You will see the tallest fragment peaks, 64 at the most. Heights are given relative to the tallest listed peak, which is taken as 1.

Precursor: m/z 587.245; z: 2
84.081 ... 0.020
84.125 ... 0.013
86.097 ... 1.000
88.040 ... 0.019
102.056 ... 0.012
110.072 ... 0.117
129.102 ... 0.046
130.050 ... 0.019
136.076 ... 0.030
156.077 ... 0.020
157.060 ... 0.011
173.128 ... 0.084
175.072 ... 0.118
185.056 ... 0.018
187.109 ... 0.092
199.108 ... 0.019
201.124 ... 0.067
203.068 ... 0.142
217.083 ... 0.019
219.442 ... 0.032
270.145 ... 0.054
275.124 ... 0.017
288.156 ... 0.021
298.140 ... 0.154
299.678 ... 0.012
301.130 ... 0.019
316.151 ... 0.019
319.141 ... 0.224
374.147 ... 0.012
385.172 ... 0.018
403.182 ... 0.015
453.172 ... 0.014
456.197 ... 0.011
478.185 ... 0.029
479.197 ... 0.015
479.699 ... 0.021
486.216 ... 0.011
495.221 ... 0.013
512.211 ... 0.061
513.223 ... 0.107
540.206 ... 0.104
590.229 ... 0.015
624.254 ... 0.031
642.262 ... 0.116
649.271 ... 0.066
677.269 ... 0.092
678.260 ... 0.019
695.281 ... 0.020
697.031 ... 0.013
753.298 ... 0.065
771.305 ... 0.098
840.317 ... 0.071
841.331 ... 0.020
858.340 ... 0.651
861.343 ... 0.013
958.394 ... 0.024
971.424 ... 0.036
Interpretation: DSISEEGHHY
Confidence: confident, 99%
Modifications: none
Matched intensity: 78%
Cleavages seen: 7 of 9
Species: Homo sapiens
Observed mass: 1172.475 Da
What each peak is:
imm L/I	86.10
a1	88.04
imm E	102.06
imm H	110.07
imm Y	136.08
SI-CO internal	173.13
a2	175.07
b2-H2O	185.06
SI internal	201.12
b2	203.07
SE internal	217.08
HH internal	275.12
a3	288.16
b3-H2O	298.14
y2-H2O	301.13
b3	316.15
y2	319.14
b4-H2O	385.17
b4	403.18
EEGH internal	453.17
y3	456.20
y8^2	486.22
y4	513.22
y5-H2O	624.25
y5	642.26
y6-H2O	753.30
y6	771.31
y7	858.34
y8	971.42

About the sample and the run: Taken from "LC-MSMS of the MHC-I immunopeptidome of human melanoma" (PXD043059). Organism: Homo sapiens. The sample: extract: MHC class I immunoprecipitated peptides. A protease was not used on the sample before the peptides were measured. The instrument was orbitrap.